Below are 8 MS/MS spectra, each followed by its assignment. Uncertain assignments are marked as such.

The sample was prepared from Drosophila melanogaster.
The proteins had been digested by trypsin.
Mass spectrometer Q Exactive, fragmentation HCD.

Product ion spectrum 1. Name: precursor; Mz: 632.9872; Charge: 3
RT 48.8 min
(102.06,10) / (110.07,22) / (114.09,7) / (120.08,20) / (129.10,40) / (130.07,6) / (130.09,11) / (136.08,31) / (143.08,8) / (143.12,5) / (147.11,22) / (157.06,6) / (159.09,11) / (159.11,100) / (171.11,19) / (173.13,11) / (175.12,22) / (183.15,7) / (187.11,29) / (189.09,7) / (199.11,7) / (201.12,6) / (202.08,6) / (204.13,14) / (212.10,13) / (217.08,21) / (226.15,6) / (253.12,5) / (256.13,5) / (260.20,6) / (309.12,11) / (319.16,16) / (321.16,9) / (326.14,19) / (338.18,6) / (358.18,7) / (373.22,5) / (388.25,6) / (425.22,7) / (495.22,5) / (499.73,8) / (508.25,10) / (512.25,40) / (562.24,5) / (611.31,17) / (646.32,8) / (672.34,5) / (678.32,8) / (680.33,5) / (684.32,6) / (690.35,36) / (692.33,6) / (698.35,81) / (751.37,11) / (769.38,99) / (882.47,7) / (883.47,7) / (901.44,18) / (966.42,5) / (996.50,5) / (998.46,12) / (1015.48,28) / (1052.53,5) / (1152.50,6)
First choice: KPFSTEPNNLASVSSYR
Posterior probability: 99%
Matched peaks:
(102.06,10) (E immonium) / (110.07,22) (?) / (114.09,7) (?) / (120.08,20) (F immonium) / (129.10,40) (?) / (130.07,6) (?) / (130.09,11) (?) / (136.08,31) (Y immonium) / (143.08,8) (?) / (143.12,5) (?) / (147.11,22) (?) / (157.06,6) (?) / (159.09,11) (?) / (159.11,100) (SV-CO internal) / (171.11,19) (?) / (173.13,11) (?) / (175.12,22) (y1) / (183.15,7) (?) / (187.11,29) (SV internal) / (189.09,7) (ST internal) / (199.11,7) (?) / (201.12,6) (?) / (202.08,6) (?) / (204.13,14) (?) / (212.10,13) (PN internal) / (217.08,21) (?) / (226.15,6) (b2) / (253.12,5) (?) / (256.13,5) (?) / (260.20,6) (?) / (309.12,11) (?) / (319.16,16) (?) / (321.16,9) (y2-NH3) / (326.14,19) (PNN internal) / (338.18,6) (y2) / (358.18,7) (?) / (373.22,5) (b3) / (388.25,6) (?) / (425.22,7) (y3) / (495.22,5) (y4-NH3) / (499.73,8) (b9-NH3^2) / (508.25,10) (b9^2) / (512.25,40) (y4) / (562.24,5) (?) / (611.31,17) (y5) / (646.32,8) (?) / (672.34,5) (?) / (678.32,8) (?) / (680.33,5) (y6-H2O) / (684.32,6) (?) / (690.35,36) (b6) / (692.33,6) (?) / (698.35,81) (y6) / (751.37,11) (y7-H2O) / (769.38,99) (y7) / (882.47,7) (y8) / (883.47,7) (y8 M+1) / (901.44,18) (b8) / (966.42,5) (?) / (996.50,5) (y9) / (998.46,12) (b9-NH3) / (1015.48,28) (b9) / (1052.53,5) (?) / (1152.50,6) (?)

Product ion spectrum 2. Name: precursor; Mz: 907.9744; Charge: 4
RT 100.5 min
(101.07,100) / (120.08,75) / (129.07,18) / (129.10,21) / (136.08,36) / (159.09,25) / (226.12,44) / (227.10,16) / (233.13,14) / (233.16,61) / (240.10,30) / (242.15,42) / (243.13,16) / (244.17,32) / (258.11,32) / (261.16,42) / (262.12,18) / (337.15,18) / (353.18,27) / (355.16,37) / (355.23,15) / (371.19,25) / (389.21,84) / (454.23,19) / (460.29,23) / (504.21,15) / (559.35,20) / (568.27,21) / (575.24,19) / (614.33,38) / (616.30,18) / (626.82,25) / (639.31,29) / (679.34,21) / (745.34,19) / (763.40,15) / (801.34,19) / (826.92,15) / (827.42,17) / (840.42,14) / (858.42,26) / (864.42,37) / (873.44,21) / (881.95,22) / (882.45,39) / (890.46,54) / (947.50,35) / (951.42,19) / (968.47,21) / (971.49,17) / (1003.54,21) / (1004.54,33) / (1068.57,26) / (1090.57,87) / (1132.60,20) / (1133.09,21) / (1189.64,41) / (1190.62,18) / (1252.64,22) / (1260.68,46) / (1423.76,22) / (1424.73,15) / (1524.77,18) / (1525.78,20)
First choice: FLQPQPEQVNAIEQLIQQTYAVSISEDVANKK
Posterior probability: 99%
Matched peaks:
(101.07,100) (Q immonium) / (120.08,75) (F immonium) / (129.07,18) (?) / (129.10,21) (y1-H2O) / (136.08,36) (Y immonium) / (159.09,25) (?) / (226.12,44) (QP internal) / (227.10,16) (PE internal) / (233.13,14) (?) / (233.16,61) (a2) / (240.10,30) (EQ-H2O internal) / (242.15,42) (LQ internal) / (243.13,16) (IE internal) / (244.17,32) (?) / (258.11,32) (EQ internal) / (261.16,42) (b2) / (262.12,18) (?) / (337.15,18) (QPE-H2O internal) / (353.18,27) (IEQ-H2O internal) / (355.16,37) (QPE internal) / (355.23,15) (QLI internal) / (371.19,25) (IEQ internal) / (389.21,84) (b3) / (454.23,19) (PEQV internal) / (460.29,23) (y4) / (504.21,15) (?) / (559.35,20) (y5) / (568.27,21) (PEQVN internal) / (575.24,19) (?) / (614.33,38) (b5) / (616.30,18) (?) / (626.82,25) (?) / (639.31,29) (PEQVNA internal) / (679.34,21) (PQPEQV internal) / (745.34,19) (?) / (763.40,15) (?) / (801.34,19) (?) / (826.92,15) (y15^2) / (827.42,17) (y15^2 M+1) / (840.42,14) (b7) / (858.42,26) (?) / (864.42,37) (?) / (873.44,21) (y8-NH3) / (881.95,22) (y16-H2O^2) / (882.45,39) (y16-NH3^2) / (890.46,54) (y8) / (947.50,35) (y17^2) / (951.42,19) (?) / (968.47,21) (b8) / (971.49,17) (?) / (1003.54,21) (y9) / (1004.54,33) (?) / (1068.57,26) (?) / (1090.57,87) (y10) / (1132.60,20) (y20^2) / (1133.09,21) (?) / (1189.64,41) (y11) / (1190.62,18) (?) / (1252.64,22) (b11) / (1260.68,46) (y12) / (1423.76,22) (y13) / (1424.73,15) (?) / (1524.77,18) (y14) / (1525.78,20) (y14 M+1)

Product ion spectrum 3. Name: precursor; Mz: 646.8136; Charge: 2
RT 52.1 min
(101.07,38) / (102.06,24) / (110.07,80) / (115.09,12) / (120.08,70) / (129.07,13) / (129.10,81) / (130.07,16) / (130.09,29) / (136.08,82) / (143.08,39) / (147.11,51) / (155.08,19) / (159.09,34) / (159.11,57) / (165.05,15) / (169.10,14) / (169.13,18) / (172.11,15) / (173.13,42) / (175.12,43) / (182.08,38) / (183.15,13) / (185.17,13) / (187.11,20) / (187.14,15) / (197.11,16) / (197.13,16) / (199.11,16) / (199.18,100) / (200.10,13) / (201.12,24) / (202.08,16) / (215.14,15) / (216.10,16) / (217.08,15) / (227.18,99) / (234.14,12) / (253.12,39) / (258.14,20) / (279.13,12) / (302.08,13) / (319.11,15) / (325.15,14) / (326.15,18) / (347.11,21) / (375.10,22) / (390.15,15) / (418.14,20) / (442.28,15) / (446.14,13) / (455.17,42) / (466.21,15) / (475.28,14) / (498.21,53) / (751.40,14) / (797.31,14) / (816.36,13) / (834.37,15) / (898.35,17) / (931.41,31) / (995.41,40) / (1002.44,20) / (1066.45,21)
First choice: ILAPTDM[Oxidation]DWSK
Posterior probability: 99%
Matched peaks:
(101.07,38) (?) / (102.06,24) (?) / (110.07,80) (?) / (115.09,12) (?) / (120.08,70) (?) / (129.07,13) (?) / (129.10,81) (y1-H2O) / (130.07,16) (?) / (130.09,29) (y1-NH3) / (136.08,82) (?) / (143.08,39) (?) / (147.11,51) (y1) / (155.08,19) (?) / (159.09,34) (W immonium) / (159.11,57) (?) / (165.05,15) (?) / (169.10,14) (?) / (169.13,18) (?) / (172.11,15) (?) / (173.13,42) (?) / (175.12,43) (?) / (182.08,38) (?) / (183.15,13) (?) / (185.17,13) (?) / (187.11,20) (?) / (187.14,15) (?) / (197.11,16) (?) / (197.13,16) (?) / (199.11,16) (?) / (199.18,100) (a2) / (200.10,13) (?) / (201.12,24) (?) / (202.08,16) (?) / (215.14,15) (?) / (216.10,16) (?) / (217.08,15) (?) / (227.18,99) (b2) / (234.14,12) (y2) / (253.12,39) (?) / (258.14,20) (?) / (279.13,12) (?) / (302.08,13) (?) / (319.11,15) (?) / (325.15,14) (?) / (326.15,18) (?) / (347.11,21) (?) / (375.10,22) (?) / (390.15,15) (?) / (418.14,20) (?) / (442.28,15) (?) / (446.14,13) (?) / (455.17,42) (?) / (466.21,15) (y8-CH4SO^2) / (475.28,14) (?) / (498.21,53) (y8^2) / (751.40,14) (?) / (797.31,14) (y6) / (816.36,13) (?) / (834.37,15) (?) / (898.35,17) (y7) / (931.41,31) (y8-CH4SO) / (995.41,40) (y8) / (1002.44,20) (?) / (1066.45,21) (y9)

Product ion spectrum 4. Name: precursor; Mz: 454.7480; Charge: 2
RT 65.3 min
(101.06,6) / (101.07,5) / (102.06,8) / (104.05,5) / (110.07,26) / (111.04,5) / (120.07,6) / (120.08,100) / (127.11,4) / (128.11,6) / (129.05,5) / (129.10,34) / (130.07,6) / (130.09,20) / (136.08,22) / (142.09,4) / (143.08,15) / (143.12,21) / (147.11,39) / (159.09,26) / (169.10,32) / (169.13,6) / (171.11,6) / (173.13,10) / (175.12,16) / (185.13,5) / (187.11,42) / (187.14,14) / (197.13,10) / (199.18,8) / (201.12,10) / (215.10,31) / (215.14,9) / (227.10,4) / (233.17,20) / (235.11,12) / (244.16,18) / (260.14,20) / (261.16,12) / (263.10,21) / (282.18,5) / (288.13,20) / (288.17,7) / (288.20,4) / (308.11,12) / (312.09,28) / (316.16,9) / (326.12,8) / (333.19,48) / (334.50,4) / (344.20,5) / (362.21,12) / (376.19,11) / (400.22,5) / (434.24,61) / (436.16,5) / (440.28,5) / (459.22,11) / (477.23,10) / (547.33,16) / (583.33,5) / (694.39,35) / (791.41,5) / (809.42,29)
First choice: VDFITWK
Posterior probability: 99%
Matched peaks:
(101.06,6) (?) / (101.07,5) (?) / (102.06,8) (?) / (104.05,5) (?) / (110.07,26) (?) / (111.04,5) (?) / (120.07,6) (?) / (120.08,100) (F immonium) / (127.11,4) (?) / (128.11,6) (?) / (129.05,5) (?) / (129.10,34) (y1-H2O) / (130.07,6) (?) / (130.09,20) (y1-NH3) / (136.08,22) (?) / (142.09,4) (?) / (143.08,15) (?) / (143.12,21) (?) / (147.11,39) (y1) / (159.09,26) (W immonium) / (169.10,32) (?) / (169.13,6) (?) / (171.11,6) (?) / (173.13,10) (?) / (175.12,16) (?) / (185.13,5) (?) / (187.11,42) (a2) / (187.14,14) (IT-CO internal) / (197.13,10) (IT-H2O internal) / (199.18,8) (?) / (201.12,10) (?) / (215.10,31) (b2) / (215.14,9) (IT internal) / (227.10,4) (?) / (233.17,20) (FI-CO internal) / (235.11,12) (DF-CO internal) / (244.16,18) (?) / (260.14,20) (TW-CO internal) / (261.16,12) (FI internal) / (263.10,21) (DF internal) / (282.18,5) (?) / (288.13,20) (TW internal) / (288.17,7) (?) / (288.20,4) (?) / (308.11,12) (?) / (312.09,28) (?) / (316.16,9) (?) / (326.12,8) (?) / (333.19,48) (y2) / (334.50,4) (?) / (344.20,5) (FIT-H2O internal) / (362.21,12) (FIT internal) / (376.19,11) (DFI internal) / (400.22,5) (?) / (434.24,61) (y3) / (436.16,5) (?) / (440.28,5) (?) / (459.22,11) (?) / (477.23,10) (DFIT internal) / (547.33,16) (y4) / (583.33,5) (?) / (694.39,35) (y5) / (791.41,5) (y6-H2O) / (809.42,29) (y6)

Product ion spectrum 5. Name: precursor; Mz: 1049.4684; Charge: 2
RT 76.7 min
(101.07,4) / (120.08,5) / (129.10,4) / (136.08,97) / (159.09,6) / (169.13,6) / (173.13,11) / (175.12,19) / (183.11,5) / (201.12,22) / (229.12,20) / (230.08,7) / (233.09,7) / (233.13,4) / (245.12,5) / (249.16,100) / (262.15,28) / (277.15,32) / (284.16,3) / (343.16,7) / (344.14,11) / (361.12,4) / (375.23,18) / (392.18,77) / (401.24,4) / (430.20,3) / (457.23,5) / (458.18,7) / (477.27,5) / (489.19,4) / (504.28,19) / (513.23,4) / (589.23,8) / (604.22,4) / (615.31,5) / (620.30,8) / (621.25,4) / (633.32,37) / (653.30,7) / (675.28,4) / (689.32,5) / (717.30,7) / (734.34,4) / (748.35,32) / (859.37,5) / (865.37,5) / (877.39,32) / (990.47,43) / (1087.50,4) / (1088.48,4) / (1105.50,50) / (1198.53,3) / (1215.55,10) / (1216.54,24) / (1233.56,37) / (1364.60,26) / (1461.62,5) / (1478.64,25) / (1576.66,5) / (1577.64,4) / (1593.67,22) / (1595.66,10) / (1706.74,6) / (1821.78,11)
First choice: YIDLDNMQDLEDEEISR
Posterior probability: 99%
Matched peaks:
(101.07,4) (Q immonium) / (120.08,5) (?) / (129.10,4) (?) / (136.08,97) (Y immonium) / (159.09,6) (?) / (169.13,6) (?) / (173.13,11) (IS-CO internal) / (175.12,19) (y1) / (183.11,5) (IS-H2O internal) / (201.12,22) (IS internal) / (229.12,20) (ID internal) / (230.08,7) (DN internal) / (233.09,7) (?) / (233.13,4) (?) / (245.12,5) (y2-NH3) / (249.16,100) (a2) / (262.15,28) (y2) / (277.15,32) (b2) / (284.16,3) (?) / (343.16,7) (LDN internal) / (344.14,11) (DLD internal) / (361.12,4) (DNM internal) / (375.23,18) (y3) / (392.18,77) (b3) / (401.24,4) (?) / (430.20,3) (?) / (457.23,5) (IDLD internal) / (458.18,7) (DLDN internal) / (477.27,5) (?) / (489.19,4) (?) / (504.28,19) (y4) / (513.23,4) (?) / (589.23,8) (?) / (604.22,4) (?) / (615.31,5) (y5-H2O) / (620.30,8) (b5) / (621.25,4) (?) / (633.32,37) (y5) / (653.30,7) (?) / (675.28,4) (?) / (689.32,5) (?) / (717.30,7) (b6-NH3) / (734.34,4) (?) / (748.35,32) (y6) / (859.37,5) (y7-H2O) / (865.37,5) (b7) / (877.39,32) (y7) / (990.47,43) (y8) / (1087.50,4) (y9-H2O) / (1088.48,4) (y9-NH3) / (1105.50,50) (y9) / (1198.53,3) (?) / (1215.55,10) (y10-H2O) / (1216.54,24) (y10-NH3) / (1233.56,37) (y10) / (1364.60,26) (y11) / (1461.62,5) (y12-NH3) / (1478.64,25) (y12) / (1576.66,5) (?) / (1577.64,4) (b13-NH3) / (1593.67,22) (y13) / (1595.66,10) (?) / (1706.74,6) (y14) / (1821.78,11) (y15)

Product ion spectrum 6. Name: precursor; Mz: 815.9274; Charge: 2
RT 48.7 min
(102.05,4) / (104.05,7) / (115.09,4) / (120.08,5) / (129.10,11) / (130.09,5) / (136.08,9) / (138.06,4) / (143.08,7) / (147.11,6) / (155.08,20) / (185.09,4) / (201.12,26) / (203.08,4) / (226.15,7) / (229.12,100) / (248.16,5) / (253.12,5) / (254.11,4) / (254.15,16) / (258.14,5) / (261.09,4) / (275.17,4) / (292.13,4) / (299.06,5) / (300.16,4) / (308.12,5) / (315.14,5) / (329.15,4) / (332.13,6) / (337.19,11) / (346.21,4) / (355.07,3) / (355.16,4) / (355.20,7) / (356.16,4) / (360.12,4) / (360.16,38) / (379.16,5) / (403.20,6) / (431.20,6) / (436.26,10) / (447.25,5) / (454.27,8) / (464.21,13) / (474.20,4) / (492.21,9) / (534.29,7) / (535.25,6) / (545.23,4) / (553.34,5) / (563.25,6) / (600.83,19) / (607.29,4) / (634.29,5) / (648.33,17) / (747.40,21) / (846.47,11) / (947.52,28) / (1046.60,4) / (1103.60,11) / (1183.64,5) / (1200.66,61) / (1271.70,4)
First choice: VEMAPGVTVVNSTAQK
Posterior probability: 99%
Matched peaks:
(102.05,4) (E immonium) / (104.05,7) (M immonium) / (115.09,4) (?) / (120.08,5) (?) / (129.10,11) (y1-H2O) / (130.09,5) (y1-NH3) / (136.08,9) (?) / (138.06,4) (?) / (143.08,7) (?) / (147.11,6) (y1) / (155.08,20) (PG internal) / (185.09,4) (?) / (201.12,26) (a2) / (203.08,4) (MA internal) / (226.15,7) (?) / (229.12,100) (b2) / (248.16,5) (?) / (253.12,5) (?) / (254.11,4) (?) / (254.15,16) (PGV internal) / (258.14,5) (y2-NH3) / (261.09,4) (EM internal) / (275.17,4) (y2) / (292.13,4) (?) / (299.06,5) (?) / (300.16,4) (?) / (308.12,5) (?) / (315.14,5) (?) / (329.15,4) (?) / (332.13,6) (EMA internal) / (337.19,11) (?) / (346.21,4) (y3) / (355.07,3) (?) / (355.16,4) (?) / (355.20,7) (PGVT internal) / (356.16,4) (?) / (360.12,4) (?) / (360.16,38) (b3) / (379.16,5) (?) / (403.20,6) (a4) / (431.20,6) (b4) / (436.26,10) (?) / (447.25,5) (y4) / (454.27,8) (PGVTV internal) / (464.21,13) (?) / (474.20,4) (?) / (492.21,9) (?) / (534.29,7) (y5) / (535.25,6) (?) / (545.23,4) (?) / (553.34,5) (PGVTVV internal) / (563.25,6) (?) / (600.83,19) (y12^2) / (607.29,4) (?) / (634.29,5) (?) / (648.33,17) (y6) / (747.40,21) (y7) / (846.47,11) (y8) / (947.52,28) (y9) / (1046.60,4) (?) / (1103.60,11) (y11) / (1183.64,5) (y12-NH3) / (1200.66,61) (y12) / (1271.70,4) (y13)

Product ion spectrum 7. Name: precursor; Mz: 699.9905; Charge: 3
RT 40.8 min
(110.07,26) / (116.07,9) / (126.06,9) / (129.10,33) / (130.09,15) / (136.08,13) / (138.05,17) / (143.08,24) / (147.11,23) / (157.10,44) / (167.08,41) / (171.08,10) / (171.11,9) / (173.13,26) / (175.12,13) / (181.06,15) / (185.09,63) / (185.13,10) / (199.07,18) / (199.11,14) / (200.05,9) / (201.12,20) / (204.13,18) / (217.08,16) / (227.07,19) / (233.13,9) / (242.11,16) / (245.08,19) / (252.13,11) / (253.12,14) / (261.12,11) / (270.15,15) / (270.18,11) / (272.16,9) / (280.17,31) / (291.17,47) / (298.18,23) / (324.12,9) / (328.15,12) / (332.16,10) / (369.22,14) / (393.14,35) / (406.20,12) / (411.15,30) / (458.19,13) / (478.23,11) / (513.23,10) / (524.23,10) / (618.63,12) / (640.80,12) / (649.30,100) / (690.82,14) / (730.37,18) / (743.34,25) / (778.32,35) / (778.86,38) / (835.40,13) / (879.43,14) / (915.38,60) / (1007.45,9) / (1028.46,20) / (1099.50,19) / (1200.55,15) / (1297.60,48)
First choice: EDPSIASTPTAIHNEEDSGK
Posterior probability: 99%
Matched peaks:
(110.07,26) (H immonium) / (116.07,9) (?) / (126.06,9) (?) / (129.10,33) (y1-H2O) / (130.09,15) (y1-NH3) / (136.08,13) (?) / (138.05,17) (?) / (143.08,24) (?) / (147.11,23) (y1) / (157.10,44) (PS-CO internal) / (167.08,41) (PS-H2O internal) / (171.08,10) (?) / (171.11,9) (TP-CO internal) / (173.13,26) (SI-CO internal) / (175.12,13) (?) / (181.06,15) (?) / (185.09,63) (PS internal) / (185.13,10) (IA internal) / (199.07,18) (?) / (199.11,14) (TP internal) / (200.05,9) (?) / (201.12,20) (SI internal) / (204.13,18) (y2) / (217.08,16) (a2) / (227.07,19) (b2-H2O) / (233.13,9) (?) / (242.11,16) (?) / (245.08,19) (b2) / (252.13,11) (PTA-H2O internal) / (253.12,14) (?) / (261.12,11) (?) / (270.15,15) (PTA internal) / (270.18,11) (?) / (272.16,9) (SIA internal) / (280.17,31) (PSI-H2O internal) / (291.17,47) (y3) / (298.18,23) (PSI internal) / (324.12,9) (b3-H2O) / (328.15,12) (?) / (332.16,10) (?) / (369.22,14) (PSIA internal) / (393.14,35) (?) / (406.20,12) (y4) / (411.15,30) (b4-H2O) / (458.19,13) (y8^2) / (478.23,11) (?) / (513.23,10) (?) / (524.23,10) (b5-H2O) / (618.63,12) (y18^3) / (640.80,12) (y12-NH3^2) / (649.30,100) (y12^2) / (690.82,14) (y13-H2O^2) / (730.37,18) (?) / (743.34,25) (y14^2) / (778.32,35) (y7) / (778.86,38) (y15^2) / (835.40,13) (y16^2) / (879.43,14) (?) / (915.38,60) (y8) / (1007.45,9) (?) / (1028.46,20) (y9) / (1099.50,19) (y10) / (1200.55,15) (y11) / (1297.60,48) (y12)

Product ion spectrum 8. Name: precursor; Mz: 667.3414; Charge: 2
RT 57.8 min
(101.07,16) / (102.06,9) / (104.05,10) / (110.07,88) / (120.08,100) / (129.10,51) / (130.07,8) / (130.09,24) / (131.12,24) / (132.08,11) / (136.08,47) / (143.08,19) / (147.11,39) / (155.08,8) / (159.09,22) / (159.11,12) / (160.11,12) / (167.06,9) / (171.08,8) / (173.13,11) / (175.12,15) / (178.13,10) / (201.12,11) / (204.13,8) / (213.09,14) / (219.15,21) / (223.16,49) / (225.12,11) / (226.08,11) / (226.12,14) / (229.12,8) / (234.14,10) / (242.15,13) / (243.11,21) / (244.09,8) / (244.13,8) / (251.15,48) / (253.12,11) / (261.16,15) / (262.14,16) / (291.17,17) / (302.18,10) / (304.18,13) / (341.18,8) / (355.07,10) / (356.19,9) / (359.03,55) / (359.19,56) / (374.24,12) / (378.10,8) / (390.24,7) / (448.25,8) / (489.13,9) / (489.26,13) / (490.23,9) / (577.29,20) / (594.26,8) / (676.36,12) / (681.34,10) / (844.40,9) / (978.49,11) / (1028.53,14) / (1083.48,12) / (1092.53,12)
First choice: NQLLEQFAQDK
Posterior probability: 70%
Also possible: IQDDM[Oxidation]LLDLNK (confidence 15%)
Different peptides fit this precursor.
Matched peaks, assuming the first:
(101.07,16) (Q immonium) / (102.06,9) (E immonium) / (104.05,10) (?) / (110.07,88) (?) / (120.08,100) (F immonium) / (129.10,51) (y1-H2O) / (130.07,8) (?) / (130.09,24) (y1-NH3) / (131.12,24) (?) / (132.08,11) (?) / (136.08,47) (?) / (143.08,19) (?) / (147.11,39) (y1) / (155.08,8) (?) / (159.09,22) (?) / (159.11,12) (?) / (160.11,12) (?) / (167.06,9) (?) / (171.08,8) (?) / (173.13,11) (?) / (175.12,15) (?) / (178.13,10) (?) / (201.12,11) (?) / (204.13,8) (?) / (213.09,14) (?) / (219.15,21) (?) / (223.16,49) (?) / (225.12,11) (?) / (226.08,11) (b2-NH3) / (226.12,14) (?) / (229.12,8) (?) / (234.14,10) (?) / (242.15,13) (?) / (243.11,21) (b2) / (244.09,8) (?) / (244.13,8) (y2-H2O) / (251.15,48) (?) / (253.12,11) (?) / (261.16,15) (?) / (262.14,16) (y2) / (291.17,17) (?) / (302.18,10) (?) / (304.18,13) (?) / (341.18,8) (?) / (355.07,10) (?) / (356.19,9) (b3) / (359.03,55) (?) / (359.19,56) (?) / (374.24,12) (?) / (378.10,8) (?) / (390.24,7) (?) / (448.25,8) (?) / (489.13,9) (?) / (489.26,13) (?) / (490.23,9) (?) / (577.29,20) (?) / (594.26,8) (?) / (676.36,12) (?) / (681.34,10) (?) / (844.40,9) (?) / (978.49,11) (y8) / (1028.53,14) (?) / (1083.48,12) (?) / (1092.53,12) (?)